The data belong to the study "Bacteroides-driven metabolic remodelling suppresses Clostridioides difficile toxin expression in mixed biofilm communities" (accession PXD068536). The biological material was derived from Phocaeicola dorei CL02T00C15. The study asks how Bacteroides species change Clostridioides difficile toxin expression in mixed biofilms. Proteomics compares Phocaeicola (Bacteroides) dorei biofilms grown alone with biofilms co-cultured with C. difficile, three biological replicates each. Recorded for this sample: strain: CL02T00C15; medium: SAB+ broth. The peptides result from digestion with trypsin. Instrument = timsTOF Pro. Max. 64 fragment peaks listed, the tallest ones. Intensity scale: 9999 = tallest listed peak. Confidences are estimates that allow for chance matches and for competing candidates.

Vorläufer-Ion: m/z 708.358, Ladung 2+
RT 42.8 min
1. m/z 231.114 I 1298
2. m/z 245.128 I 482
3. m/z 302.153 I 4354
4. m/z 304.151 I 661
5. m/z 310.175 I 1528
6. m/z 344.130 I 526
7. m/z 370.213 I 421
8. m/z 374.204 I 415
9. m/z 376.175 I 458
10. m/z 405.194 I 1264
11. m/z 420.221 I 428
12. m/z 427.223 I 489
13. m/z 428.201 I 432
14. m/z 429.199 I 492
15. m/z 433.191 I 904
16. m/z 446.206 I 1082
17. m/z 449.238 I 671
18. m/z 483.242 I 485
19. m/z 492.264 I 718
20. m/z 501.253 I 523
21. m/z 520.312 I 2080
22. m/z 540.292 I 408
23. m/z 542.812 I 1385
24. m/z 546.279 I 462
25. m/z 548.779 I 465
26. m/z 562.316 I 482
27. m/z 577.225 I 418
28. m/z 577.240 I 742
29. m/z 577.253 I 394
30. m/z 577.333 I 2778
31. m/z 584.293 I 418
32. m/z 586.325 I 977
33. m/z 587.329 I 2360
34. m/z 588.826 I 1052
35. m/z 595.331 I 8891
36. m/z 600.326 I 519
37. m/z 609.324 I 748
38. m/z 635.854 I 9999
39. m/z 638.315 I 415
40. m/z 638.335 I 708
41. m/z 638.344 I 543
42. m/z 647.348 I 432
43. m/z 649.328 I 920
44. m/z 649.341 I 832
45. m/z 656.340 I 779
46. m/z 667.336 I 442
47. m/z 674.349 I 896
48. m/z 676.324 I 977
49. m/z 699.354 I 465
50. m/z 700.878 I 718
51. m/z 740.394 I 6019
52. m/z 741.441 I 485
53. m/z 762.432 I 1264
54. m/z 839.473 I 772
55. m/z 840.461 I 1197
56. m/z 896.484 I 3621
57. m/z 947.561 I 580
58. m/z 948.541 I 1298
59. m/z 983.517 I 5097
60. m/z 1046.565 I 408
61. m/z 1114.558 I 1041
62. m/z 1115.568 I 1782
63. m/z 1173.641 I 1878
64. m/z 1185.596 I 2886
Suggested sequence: VMAMSGVYGPIYK
Chance of being right: 0.99
Chemical formula: C65H102N14O17S2 | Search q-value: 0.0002 | Precursor neutral mass: 1414.701 Da
Peak identities:
y2 310.175
y4 520.312
y5 577.333
y6 740.394
y7 839.473
y8 896.484
y9 983.517
y9 2+ 492.264
y10 1114.558
y11 1185.596
b2 231.114
b3 302.153
b4 433.191
b6 577.253
b7 676.324
y10-H2O 2+ 548.779
y11-H2O 2+ 584.293
prec-H2O 2+ 699.354
internal PIY 374.204